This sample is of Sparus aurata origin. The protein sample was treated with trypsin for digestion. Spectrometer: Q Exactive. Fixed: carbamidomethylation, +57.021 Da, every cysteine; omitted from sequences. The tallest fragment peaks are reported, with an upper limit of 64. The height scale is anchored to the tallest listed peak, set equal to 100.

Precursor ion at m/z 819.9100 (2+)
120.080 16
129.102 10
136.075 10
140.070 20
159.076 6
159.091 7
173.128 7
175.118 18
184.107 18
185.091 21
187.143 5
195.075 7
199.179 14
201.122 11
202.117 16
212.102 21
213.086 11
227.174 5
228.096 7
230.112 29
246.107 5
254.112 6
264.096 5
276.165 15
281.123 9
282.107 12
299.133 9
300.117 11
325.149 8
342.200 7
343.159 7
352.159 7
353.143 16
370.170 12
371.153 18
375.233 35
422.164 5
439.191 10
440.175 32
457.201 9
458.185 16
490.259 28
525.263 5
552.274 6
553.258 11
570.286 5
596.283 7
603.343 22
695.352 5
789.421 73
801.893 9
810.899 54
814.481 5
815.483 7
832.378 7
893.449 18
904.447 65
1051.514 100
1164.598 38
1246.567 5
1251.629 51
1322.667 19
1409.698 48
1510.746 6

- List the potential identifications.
  - QTSASLFDWIDVTR (prob. 0.99)

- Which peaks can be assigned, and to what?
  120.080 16 F immonium
129.102 10 n/a
136.075 10 n/a
140.070 20 n/a
159.076 6 int SA
159.091 7 W immonium
173.128 7 int SL-CO
175.118 18 y1
184.107 18 n/a
185.091 21 n/a
187.143 5 n/a
195.075 7 n/a
199.179 14 n/a
201.122 11 int SL
202.117 16 a2
212.102 21 b2-H2O
213.086 11 b2-NH3
227.174 5 n/a
228.096 7 int SAS-H2O
230.112 29 b2
246.107 5 int SAS
254.112 6 n/a
264.096 5 n/a
276.165 15 y2
281.123 9 n/a
282.107 12 n/a
299.133 9 b3-H2O
300.117 11 b3-NH3
325.149 8 n/a
342.200 7 n/a
343.159 7 n/a
352.159 7 n/a
353.143 16 n/a
370.170 12 b4-H2O
371.153 18 b4-NH3
375.233 35 y3
422.164 5 n/a
439.191 10 n/a
440.175 32 n/a
457.201 9 b5-H2O
458.185 16 b5-NH3
490.259 28 y4
525.263 5 n/a
552.274 6 n/a
553.258 11 n/a
570.286 5 b6-H2O
596.283 7 n/a
603.343 22 y5
695.352 5 n/a
789.421 73 y6
801.893 9 n/a
810.899 54 p-H2O(2+)
814.481 5 n/a
815.483 7 n/a
832.378 7 b8-H2O
893.449 18 n/a
904.447 65 y7
1051.514 100 y8
1164.598 38 y9
1246.567 5 b11-H2O
1251.629 51 y10
1322.667 19 y11
1409.698 48 y12
1510.746 6 y13

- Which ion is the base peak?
  m/z 1051.514 is due to y8, that is, the last 8 residues (FDWIDVTR), charge 1+.

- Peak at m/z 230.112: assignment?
  The signal at m/z 230.112 corresponds to b2, namely the first 2 residues (QT), charge 1+.